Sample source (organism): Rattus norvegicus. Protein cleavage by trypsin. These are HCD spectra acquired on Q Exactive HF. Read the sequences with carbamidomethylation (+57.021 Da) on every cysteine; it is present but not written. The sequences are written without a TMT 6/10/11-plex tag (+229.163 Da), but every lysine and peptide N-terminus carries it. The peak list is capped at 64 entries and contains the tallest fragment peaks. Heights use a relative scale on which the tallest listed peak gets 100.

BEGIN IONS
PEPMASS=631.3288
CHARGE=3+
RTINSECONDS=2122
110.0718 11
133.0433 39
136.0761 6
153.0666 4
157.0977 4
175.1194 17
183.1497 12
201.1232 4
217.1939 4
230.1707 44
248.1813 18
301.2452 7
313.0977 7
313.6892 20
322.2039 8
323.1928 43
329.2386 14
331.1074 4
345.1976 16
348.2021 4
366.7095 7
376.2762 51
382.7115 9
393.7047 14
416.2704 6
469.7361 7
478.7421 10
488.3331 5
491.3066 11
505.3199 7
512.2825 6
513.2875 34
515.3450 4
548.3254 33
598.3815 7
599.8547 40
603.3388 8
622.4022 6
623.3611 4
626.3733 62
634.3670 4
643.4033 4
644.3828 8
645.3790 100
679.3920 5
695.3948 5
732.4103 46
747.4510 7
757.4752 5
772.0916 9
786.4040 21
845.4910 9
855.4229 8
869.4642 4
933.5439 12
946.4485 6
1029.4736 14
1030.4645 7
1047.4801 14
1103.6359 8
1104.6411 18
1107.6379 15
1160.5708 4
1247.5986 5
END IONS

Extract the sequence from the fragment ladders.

The neutral mass calculated from the precursor m/z 631.3288 and charge 3+ is 1890.965 Da.

y series, read from the C-terminus, starting from water plus a proton (19.018):
y1 376.2762: +357.2584 = K(+229.16)
y2 491.3066: +115.0304 = D
y3 548.3254: +57.0188 = G
y4 645.3790: +97.0536 = P
y5 732.4103: +87.0313 = S
y6 845.4910: +113.0807 = L/I
Step from the last y ion to MH+: 1046.48 = a gap that this step does not resolve

Beginning at a proton (1.007), read the b ions from the N-terminus:
b1 345.1976: +344.1903 = D with the terminal +229.16
b3 513.2875: +168.0899 = a gap that could be A + P
b4 626.3733: +113.0858 = L/I
b5 786.4040: +160.0307 = C(+57.02)
b7 1047.4801: +261.0761 = a gap that could be C(+57.02) + T, or M(+15.99) + N
b8 1160.5708: +113.0907 = L/I
b9 1247.5986: +87.0278 = S

Sequence with mass gaps: D(168.0899 Da)LC(261.0761 Da)LSPGDK. L = Leu or Ile.

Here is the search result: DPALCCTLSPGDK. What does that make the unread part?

The gap of 168.0899 is PA, calculated 168.090.
The gap of 261.0761 is C(cam)T, calculated 261.078.
Peptide mass: 1890.959 Da (calculated).

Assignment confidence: 99%
Peaks accounted for: {"133.0433": "imm(C(cam))", "201.1232": "int(LS)", "230.1707": "cleaved tag", "323.1928": "y4^2", "345.1976": "b1", "366.7095": "y5^2", "376.2762": "y1", "491.3066": "y2", "513.2875": "b3", "548.3254": "y3", "598.3815": "a4", "626.3733": "b4", "645.3790": "y4", "732.4103": "y5", "786.4040": "b5", "845.4910": "y6", "1029.4736": "b7-18", "1047.4801": "b7", "1160.5708": "b8", "1247.5986": "b9"}